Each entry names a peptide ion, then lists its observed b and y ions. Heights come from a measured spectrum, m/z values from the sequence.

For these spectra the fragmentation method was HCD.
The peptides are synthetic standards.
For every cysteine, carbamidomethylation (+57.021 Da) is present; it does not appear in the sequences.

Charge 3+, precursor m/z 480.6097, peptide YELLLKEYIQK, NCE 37
147.113	337	y1
275.171	304	y2
293.113	999	b2
388.255	222	y3
404.732	133	y6^2
406.197	393	b3
461.274	146	y7^2
517.816	103	y8^2
519.281	62	b4
551.319	305	y4
574.358	50	y9^2
632.365	20	b5
638.879	16	y10^2
680.361	424	y5
760.460	167	b6
808.456	451	y6
889.503	100	b7
921.540	316	y7
1034.625	82	y8
1052.566	9	b8

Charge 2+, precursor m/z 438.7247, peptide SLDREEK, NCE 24
147.113	547	y1
201.123	381	b2
276.155	599	y2
281.153	85	y4^2
316.150	189	b3
338.667	145	y5^2
365.672	74	b6^2
395.209	179	y6^2
561.299	264	y4
601.294	863	b5
676.326	999	y5
730.337	878	b6

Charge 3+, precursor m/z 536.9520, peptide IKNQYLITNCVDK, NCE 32
147.113	43	y1
242.186	39	b2
242.648	7	b4^2
262.140	104	y2
324.179	65	b5^2
356.229	17	b3
361.208	73	y3
368.668	58	y6^2
380.721	34	b6^2
425.210	29	y7^2
437.263	6	b7^2
484.288	55	b4
487.787	10	b8^2
521.239	153	y4
635.282	281	y5
647.351	251	b5
736.329	999	y6
748.382	55	y12^2
760.435	316	b6
849.413	527	y7
873.519	37	b7
962.498	87	y8
1125.561	13	y9

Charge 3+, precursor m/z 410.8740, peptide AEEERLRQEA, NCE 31
201.087	144	b2
219.098	6	y2
330.130	7	b3
347.156	8	y3
386.725	94	y6^2
442.733	24	b7^2
451.246	299	y7^2
503.257	40	y4
506.762	174	b8^2
515.767	990	y8^2
571.283	324	b9^2
580.289	999	y9^2
616.341	52	y5
884.458	28	b7

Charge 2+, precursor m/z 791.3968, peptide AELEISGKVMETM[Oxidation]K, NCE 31
147.113	179	y1
201.087	999	b2
294.148	185	y2
314.171	678	b3
395.196	221	y3
443.214	891	b4
513.752	50	y9^2
524.238	133	y4
556.298	194	b5
570.294	144	y10^2
594.302	39	b11^2
634.815	194	y11^2
643.330	54	b6
655.279	237	y5
691.357	530	y12^2
754.347	214	y6
882.442	48	y7
927.515	124	b9
939.464	371	y8
1026.496	966	y9
1058.555	105	b10
1139.580	516	y10
1187.598	103	b11
1268.622	151	y11
1381.707	42	y12

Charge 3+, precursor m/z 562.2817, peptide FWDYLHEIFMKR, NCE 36
175.119	434	y1
303.214	105	y2
334.155	119	b2
434.254	128	y3
449.182	28	b3
480.758	886	y7^2
537.300	184	y8^2
581.323	359	y4
618.832	157	y9^2
676.345	394	y10^2
694.407	622	y5
769.385	150	y11^2
823.449	999	y6
960.508	779	y7
1073.592	162	y8

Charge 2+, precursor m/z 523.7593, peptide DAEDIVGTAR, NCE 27
175.119	37	y1
187.071	355	b2
246.156	39	y2
252.150	8	y5^2
316.114	177	b3
347.204	59	y3
404.225	765	y4
430.727	26	y8^2
431.141	447	b4
466.246	17	y9^2
503.294	999	y5
544.225	202	b5
616.378	291	y6
643.293	38	b6
700.315	7	b7
731.405	616	y7
860.447	313	y8

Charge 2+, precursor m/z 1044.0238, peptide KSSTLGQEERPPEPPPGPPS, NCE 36
203.103	282	y2
216.134	54	b2
300.155	997	y3
303.166	36	b3
357.177	62	y4
404.214	40	b4
454.230	263	y5
517.298	77	b5
551.282	989	y6
558.786	9	b10^2
574.320	32	b6
607.312	27	b11^2
648.335	999	y7
655.839	13	b12^2
702.378	46	b7
720.360	73	b13^2
768.886	200	b14^2
777.378	10	y8
817.413	205	b15^2
831.421	40	b8
865.939	58	b16^2
874.430	9	y9
894.450	153	b17^2
942.976	71	b18^2
960.463	44	b9
971.483	151	y10
1116.564	152	b10
1127.584	79	y11
1213.617	12	b11
1256.627	60	y12
1385.670	64	y13
1439.713	183	b13
1513.728	13	y14
1536.765	21	b14
1570.750	32	y15

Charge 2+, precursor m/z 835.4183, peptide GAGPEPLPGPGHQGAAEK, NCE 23
276.155	39	y2
347.193	42	y3
412.183	328	b5
475.251	44	y5
603.310	80	y6
622.320	918	b7
629.831	352	y13^2
742.878	257	y15^2
762.365	380	b17^2
771.389	745	y16^2
894.443	48	y9
951.464	38	y10
1048.517	999	y11
1067.527	49	b12
1258.654	369	y13

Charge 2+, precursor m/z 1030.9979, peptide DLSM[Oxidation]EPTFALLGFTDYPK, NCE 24
229.118	36	b2
244.166	116	y2
316.150	35	b3
407.229	59	y3
463.186	52	b4
592.228	283	b5
623.304	67	y5
735.387	86	y13^2
770.372	33	y6
799.909	41	y14^2
827.393	294	y7
873.426	75	y15^2
916.942	154	y16^2
937.397	67	b8
940.477	157	y8
973.484	40	y17^2
1008.434	73	b9
1053.562	159	y9
1121.518	88	b10
1124.599	205	y10
1234.602	70	b11
1271.667	82	y11
1372.715	68	y12
1438.692	44	b13
1469.767	999	y13
1598.810	213	y14